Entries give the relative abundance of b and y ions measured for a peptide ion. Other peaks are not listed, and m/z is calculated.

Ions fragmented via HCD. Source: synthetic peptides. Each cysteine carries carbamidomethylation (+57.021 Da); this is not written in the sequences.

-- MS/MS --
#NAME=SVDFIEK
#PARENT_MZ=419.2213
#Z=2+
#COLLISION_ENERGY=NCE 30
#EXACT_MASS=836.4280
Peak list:
[147.11,130] [y1]
[187.11,300] [b2]
[276.16,350] [y2]
[302.13,60] [b3]
[389.24,190] [y3]
[536.31,200] [y4]
[651.33,1000] [y5]
[750.40,50] [y6]

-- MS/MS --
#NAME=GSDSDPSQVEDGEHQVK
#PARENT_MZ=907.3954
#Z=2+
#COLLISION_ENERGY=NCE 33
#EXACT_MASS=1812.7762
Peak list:
[145.06,50] [b2]
[147.11,70] [y1]
[246.18,90] [y2]
[260.09,90] [b3]
[347.12,70] [b4]
[374.24,80] [y3]
[462.15,180] [b5]
[511.30,210] [y4]
[559.20,30] [b6]
[584.78,40] [y10^2]
[628.30,80] [y11^2]
[640.34,30] [y5]
[646.23,60] [b7]
[676.83,1000] [y12^2]
[697.36,330] [y6]
[734.34,60] [y13^2]
[774.29,80] [b8]
[777.86,40] [y14^2]
[812.39,220] [y7]
[835.37,20] [y15^2]
[873.36,70] [b9]
[941.43,470] [y8]
[1002.40,10] [b10]
[1040.50,420] [y9]
[1117.43,10] [b11]
[1168.56,90] [y10]
[1255.59,140] [y11]
[1352.64,430] [y12]
[1467.67,30] [y13]

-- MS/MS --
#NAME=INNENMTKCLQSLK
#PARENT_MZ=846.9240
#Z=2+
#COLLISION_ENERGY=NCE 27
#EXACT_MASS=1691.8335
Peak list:
[347.23,667] [y3]
[733.36,1000] [y12^2]
[748.40,667] [y6]
[790.38,1000] [y13^2]
[977.54,667] [y8]
[1222.63,333] [y10]

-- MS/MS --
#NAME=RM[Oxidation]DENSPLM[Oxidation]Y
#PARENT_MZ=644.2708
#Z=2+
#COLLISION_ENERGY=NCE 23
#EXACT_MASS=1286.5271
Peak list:
[182.08,80] [y1]
[304.14,20] [b2]
[329.12,660] [y2]
[375.15,30] [b6^2]
[419.17,20] [b3]
[423.67,160] [b7^2]
[442.20,30] [y3]
[480.22,430] [b8^2]
[539.25,540] [y4]
[548.21,50] [b4]
[553.73,1000] [b9^2]
[626.29,120] [y5]
[662.26,160] [b5]
[740.33,10] [y6]
[749.29,880] [b6]
[846.34,20] [b7]
[959.43,910] [b8]
[1106.46,140] [b9]

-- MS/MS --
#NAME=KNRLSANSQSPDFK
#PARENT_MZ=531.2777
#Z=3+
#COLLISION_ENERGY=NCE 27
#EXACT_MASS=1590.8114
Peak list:
[147.11,110] [y1]
[294.18,690] [y2]
[300.18,10] [b5^2]
[335.70,30] [b6^2]
[392.72,50] [b7^2]
[404.70,10] [y7^2]
[409.21,20] [y3]
[436.24,80] [b8^2]
[500.27,110] [b9^2]
[506.26,120] [y4]
[543.79,140] [b10^2]
[593.29,210] [y5]
[649.83,1000] [b12^2]
[670.40,40] [b6]
[675.34,20] [y12^2]
[721.35,60] [y6]
[723.36,90] [b13^2]
[732.37,210] [y13^2]
[784.44,50] [b7]
[808.38,100] [y7]
[871.47,20] [b8]
[922.43,30] [y8]
[999.53,20] [b9]
[1086.57,10] [b10]

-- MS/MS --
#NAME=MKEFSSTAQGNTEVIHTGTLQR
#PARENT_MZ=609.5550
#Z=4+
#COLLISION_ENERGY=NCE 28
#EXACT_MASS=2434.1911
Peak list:
[175.12,61] [y1]
[260.14,61] [b2]
[389.19,30] [b3]
[406.72,61] [y7^2]
[441.70,30] [b8^2]
[463.26,30] [y8^2]
[505.73,30] [b9^2]
[512.80,121] [y9^2]
[518.61,91] [y14^3]
[536.25,91] [b4]
[542.28,30] [y15^3]
[574.33,91] [y5]
[577.32,151] [y10^2]
[591.27,121] [b11^2]
[623.29,61] [b5]
[627.84,242] [y11^2]
[675.38,151] [y6]
[684.87,212] [y12^2]
[710.32,61] [b6]
[713.38,1000] [y13^2]
[777.41,333] [y14^2]
[811.37,151] [b7]
[812.44,242] [y7]
[812.92,121] [y15^2]
[882.40,151] [b8]
[925.52,91] [y8]
[1010.46,30] [b9]
[1024.59,61] [y9]

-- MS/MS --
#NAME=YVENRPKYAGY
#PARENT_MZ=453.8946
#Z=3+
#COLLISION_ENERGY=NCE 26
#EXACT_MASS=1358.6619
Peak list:
[182.08,140] [y1]
[239.10,90] [y2]
[263.14,70] [b2]
[310.14,40] [y3]
[444.24,20] [b7^2]
[473.20,20] [y4]
[484.75,130] [y8^2]
[549.27,1000] [y9^2]
[589.80,30] [b10^2]
[598.81,790] [y10^2]
[698.35,40] [y6]
[854.45,10] [y7]
[887.47,40] [b7]
[968.49,30] [y8]
[1097.54,20] [y9]